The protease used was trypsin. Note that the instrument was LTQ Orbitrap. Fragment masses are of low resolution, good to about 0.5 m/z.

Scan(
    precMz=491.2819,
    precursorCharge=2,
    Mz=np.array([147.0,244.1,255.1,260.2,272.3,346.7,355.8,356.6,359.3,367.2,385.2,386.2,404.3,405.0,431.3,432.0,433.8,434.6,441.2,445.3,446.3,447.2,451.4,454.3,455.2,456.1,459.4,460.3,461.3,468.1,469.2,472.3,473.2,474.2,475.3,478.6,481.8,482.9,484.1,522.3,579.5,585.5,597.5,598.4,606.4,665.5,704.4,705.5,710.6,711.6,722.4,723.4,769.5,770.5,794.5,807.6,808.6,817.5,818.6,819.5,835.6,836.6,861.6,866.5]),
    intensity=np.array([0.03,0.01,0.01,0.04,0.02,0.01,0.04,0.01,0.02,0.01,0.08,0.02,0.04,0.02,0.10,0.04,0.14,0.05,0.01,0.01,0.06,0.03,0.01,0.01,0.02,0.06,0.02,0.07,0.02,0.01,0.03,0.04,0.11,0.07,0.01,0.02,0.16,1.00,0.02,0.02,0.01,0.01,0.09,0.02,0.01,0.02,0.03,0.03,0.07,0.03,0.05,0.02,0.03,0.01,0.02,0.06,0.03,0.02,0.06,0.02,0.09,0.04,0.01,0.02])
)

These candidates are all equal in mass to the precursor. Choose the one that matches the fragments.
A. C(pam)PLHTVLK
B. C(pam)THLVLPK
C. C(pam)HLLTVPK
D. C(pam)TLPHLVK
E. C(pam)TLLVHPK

Chosen: A (C(pam)PLHTVLK). Matched fragment ions of the b and y series: 14 for A, 6 for B, 5 for C, 5 for D and 5 for E.

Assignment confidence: 0.90
Labelled peaks: 835.6 [b7], 597.5 [y5], 385.2 [b3], 710.6 [y6], 460.3 [y4], 807.6 [y7], 722.4 [b6], 836.6 [b7 isotope], 260.2 [y2], 404.3 [y7²⁺], 355.8 [y6²⁺], 711.6 [y6 isotope], 704.4 [b6-H2O], 808.6 [y7 isotope], 598.4 [y5 isotope], 817.5 [b7-H2O], 723.4 [b6 isotope], 522.3 [b4], 461.3 [y4 isotope], 386.2 [b3 isotope]